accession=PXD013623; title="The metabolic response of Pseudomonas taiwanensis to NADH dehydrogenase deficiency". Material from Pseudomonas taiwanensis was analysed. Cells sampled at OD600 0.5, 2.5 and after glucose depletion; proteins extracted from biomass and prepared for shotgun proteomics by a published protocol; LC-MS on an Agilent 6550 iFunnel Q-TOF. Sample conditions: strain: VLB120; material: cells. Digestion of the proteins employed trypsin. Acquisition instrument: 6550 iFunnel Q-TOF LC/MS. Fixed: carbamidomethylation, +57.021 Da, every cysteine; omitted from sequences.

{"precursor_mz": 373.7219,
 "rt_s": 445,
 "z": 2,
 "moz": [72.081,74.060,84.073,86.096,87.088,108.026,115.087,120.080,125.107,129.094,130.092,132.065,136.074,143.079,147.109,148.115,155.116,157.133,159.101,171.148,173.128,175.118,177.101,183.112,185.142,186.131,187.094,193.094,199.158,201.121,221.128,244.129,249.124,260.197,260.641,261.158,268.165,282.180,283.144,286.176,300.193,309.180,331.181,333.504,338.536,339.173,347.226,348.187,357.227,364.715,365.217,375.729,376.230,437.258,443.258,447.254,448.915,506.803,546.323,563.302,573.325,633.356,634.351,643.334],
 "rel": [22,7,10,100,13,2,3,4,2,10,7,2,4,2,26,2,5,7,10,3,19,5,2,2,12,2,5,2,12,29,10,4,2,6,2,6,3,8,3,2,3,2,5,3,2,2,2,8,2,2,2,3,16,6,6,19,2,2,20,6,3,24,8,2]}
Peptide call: LSVVSNK (0.99)
Mods: none | Cleavages seen: 5 of 6 | Protein: ATP synthase gamma chain (atpG, A0ABR6V685) | Protein positions: 168-174 | Observed mass: 745.429 Da
Fragment annotation: {"72.081": "immonium V", "86.096": "immonium L/I", "173.128": "a2+", "183.112": "b2-H2O+", "201.121": "b2+", "244.129": "y2-NH3+", "261.158": "y2+", "268.165": "internal-SVV-H2O", "282.180": "b3-H2O+", "286.176": "internal-SVV", "300.193": "b3+", "348.187": "y3+", "364.715": "parent-H2O++", "447.254": "y4+", "546.323": "y5+", "633.356": "y6+"}